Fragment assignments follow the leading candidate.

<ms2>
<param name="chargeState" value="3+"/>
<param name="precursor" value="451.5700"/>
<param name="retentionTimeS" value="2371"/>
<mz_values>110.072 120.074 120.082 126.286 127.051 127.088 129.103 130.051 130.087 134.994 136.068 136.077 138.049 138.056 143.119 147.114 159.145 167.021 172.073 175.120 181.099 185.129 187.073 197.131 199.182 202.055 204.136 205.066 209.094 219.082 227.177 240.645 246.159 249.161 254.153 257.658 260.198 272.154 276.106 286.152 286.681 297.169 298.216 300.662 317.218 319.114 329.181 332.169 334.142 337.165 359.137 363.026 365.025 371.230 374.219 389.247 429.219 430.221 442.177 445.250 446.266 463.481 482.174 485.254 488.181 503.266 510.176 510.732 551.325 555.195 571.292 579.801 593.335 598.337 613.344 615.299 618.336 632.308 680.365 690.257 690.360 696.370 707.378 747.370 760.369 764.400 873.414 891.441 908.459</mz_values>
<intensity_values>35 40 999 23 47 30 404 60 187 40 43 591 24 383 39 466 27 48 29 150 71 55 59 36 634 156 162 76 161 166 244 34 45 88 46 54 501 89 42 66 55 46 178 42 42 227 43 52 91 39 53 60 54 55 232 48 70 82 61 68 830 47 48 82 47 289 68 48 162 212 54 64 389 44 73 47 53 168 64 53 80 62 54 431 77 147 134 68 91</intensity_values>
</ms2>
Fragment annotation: 147.114 y1 +K, 260.198 y2 +I, 389.247 y3 +E, 446.266 y4 +G, 593.335 y5 +F, 297.169 y5^2, 707.378 y6 +N, 764.400 y7 +G, 908.459 y9 +GS, 227.177 b2 +LL, 298.216 b3 +A, 445.250 b4 +M(ox), 760.369 b8, 129.103 y1-H2O, 130.087 y1-NH3, 371.230 y3-H2O, 690.360 y6-NH3, 747.370 y7-NH3, 891.441 y9-NH3, 571.292 b6-H2O, 696.370 b8-CH4SO, 199.182 a2, 172.073 internal-GN, 185.129 internal-LA, 187.073 internal-GE, 205.066 internal-M(ox)G, 219.082 internal-AM(ox), 332.169 internal-LAM(ox), 334.142 internal-FGE, 120.082 imm(F)
Proposed peptide: LLAM(ox)GSGNFGEIK
Est. probability: 0.99
Modifications: oxidation on M4
Calculated mass: 1351.6806 Da
Error: +5.6 ppm
Explained intensity: 55%
Protein: Transcription factor SOX-5 (SOX5, P35711)
Taxon: Homo sapiens
Observed mass: 1351.688 Da
Order not shown by the fragments: G5-S6

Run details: The sample is from Homo sapiens. The protease here was trypsin. Acquired with HCD fragmentation.